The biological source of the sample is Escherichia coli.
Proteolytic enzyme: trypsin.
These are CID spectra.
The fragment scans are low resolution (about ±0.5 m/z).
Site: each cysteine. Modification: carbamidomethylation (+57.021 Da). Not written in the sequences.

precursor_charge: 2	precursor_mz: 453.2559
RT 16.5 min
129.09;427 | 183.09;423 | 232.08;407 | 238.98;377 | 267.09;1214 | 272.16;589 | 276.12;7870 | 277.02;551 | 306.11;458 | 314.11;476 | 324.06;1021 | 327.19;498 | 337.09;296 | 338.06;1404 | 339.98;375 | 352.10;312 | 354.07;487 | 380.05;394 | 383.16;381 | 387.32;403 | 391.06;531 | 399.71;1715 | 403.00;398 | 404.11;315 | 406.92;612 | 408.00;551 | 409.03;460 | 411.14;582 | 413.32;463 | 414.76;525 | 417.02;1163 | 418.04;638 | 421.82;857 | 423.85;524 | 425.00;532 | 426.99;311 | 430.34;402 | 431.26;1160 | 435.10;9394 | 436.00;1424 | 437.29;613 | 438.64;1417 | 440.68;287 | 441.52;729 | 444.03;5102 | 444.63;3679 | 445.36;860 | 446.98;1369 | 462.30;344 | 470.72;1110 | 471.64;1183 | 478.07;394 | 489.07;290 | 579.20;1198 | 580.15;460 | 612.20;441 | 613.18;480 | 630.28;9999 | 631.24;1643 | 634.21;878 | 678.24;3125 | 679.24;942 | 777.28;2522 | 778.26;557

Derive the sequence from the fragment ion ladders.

The 2+ precursor at m/z 453.2559 corresponds to a neutral mass of 904.497 Da.

y ions read from the C-terminal end; the starting point is water plus a proton (19.018):
y2 276.12: +257.10 = a gap that may be A + W, or C(+57.02) + P, or E + K/Q, or R + T (this step gives no order)
y3 391.06: +114.94 = D
y4 478.07: +87.01 = S
y5 579.20: +101.13 = T
y6 678.24: +99.04 = V
y7 777.28: +99.04 = V
What remains between the final y ion and the whole peptide (MH+)? 128.22 = K/Q

Beginning at a proton (1.007), read the b ions from the N-terminus:
b ion 327.19: +326.18 = perhaps Y + Y
b ion 630.28: +303.09 = a gap that may be F + R, or M(+15.99) + R (this step gives no order)
End of the b ladder to MH+ - H2O: 257.21 = a gap that may be A + W, or C(+57.02) + P, or E + K/Q, or R + T (this step gives no order)

Sequence with mass gaps: (K/Q)VVTSD[257.10].

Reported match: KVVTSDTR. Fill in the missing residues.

257.10 Da is TR, whose residues add up to 257.149.
The whole peptide comes to 904.498 Da, against 904.497 measured.

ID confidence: confident, 99%
Assigned peaks:
276.12 y2+
327.19 b3+
391.06 y3+
411.14 b4-NH3+
444.03 precursor-H2O++
478.07 y4+
579.20 y5+
580.15 y5+ iso1
612.20 b6-H2O+
613.18 b6-NH3+
630.28 b6+
631.24 b6+ iso1
678.24 y6+
679.24 y6+ iso1
777.28 y7+
778.26 y7+ iso1